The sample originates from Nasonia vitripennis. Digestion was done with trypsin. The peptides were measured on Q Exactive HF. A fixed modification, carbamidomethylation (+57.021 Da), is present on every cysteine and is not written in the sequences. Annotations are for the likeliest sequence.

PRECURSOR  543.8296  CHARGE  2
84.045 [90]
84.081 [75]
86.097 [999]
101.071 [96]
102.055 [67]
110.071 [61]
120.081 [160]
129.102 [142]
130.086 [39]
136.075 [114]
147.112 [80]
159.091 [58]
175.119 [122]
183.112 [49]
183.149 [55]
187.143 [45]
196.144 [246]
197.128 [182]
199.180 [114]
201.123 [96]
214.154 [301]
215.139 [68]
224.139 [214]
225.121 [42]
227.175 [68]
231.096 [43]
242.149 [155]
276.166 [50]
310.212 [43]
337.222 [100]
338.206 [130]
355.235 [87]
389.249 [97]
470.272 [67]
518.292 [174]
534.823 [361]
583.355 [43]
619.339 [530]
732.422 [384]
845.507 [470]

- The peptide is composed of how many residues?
  9 residues.

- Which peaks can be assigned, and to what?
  {"y1": 175.12, "y2": 276.17, "y3": 389.25, "y4": 518.29, "y5": 619.34, "y6": 732.42, "y7": 845.51, "b2": 242.15, "b3": 355.24, "b2-H2O": 224.14, "b2-NH3": 225.12, "b3-H2O": 337.22, "b3-NH3": 338.21, "a1": 101.07, "a2": 214.15, "parent-H2O 2+": 534.82, "internal-LT-CO": 187.14, "internal-LT-H2O": 197.13, "internal-LL-CO": 199.18, "internal-LT": 215.14, "internal-LL": 227.18, "internal-TE": 231.10, "immonium E-H2O": 84.05, "immonium L/I": 86.10, "immonium E": 102.06}

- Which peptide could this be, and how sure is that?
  {"QLLLTEITR": 0.99}

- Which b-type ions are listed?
  b2 and b3.

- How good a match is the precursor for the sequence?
  Compared with the calculated m/z (543.8295), the error amounts to +0.2 ppm.

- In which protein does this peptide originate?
  Proline dehydrogenase (A0A7M7QMS9), residues 585 to 593; it is shared, with other genes numbering 2.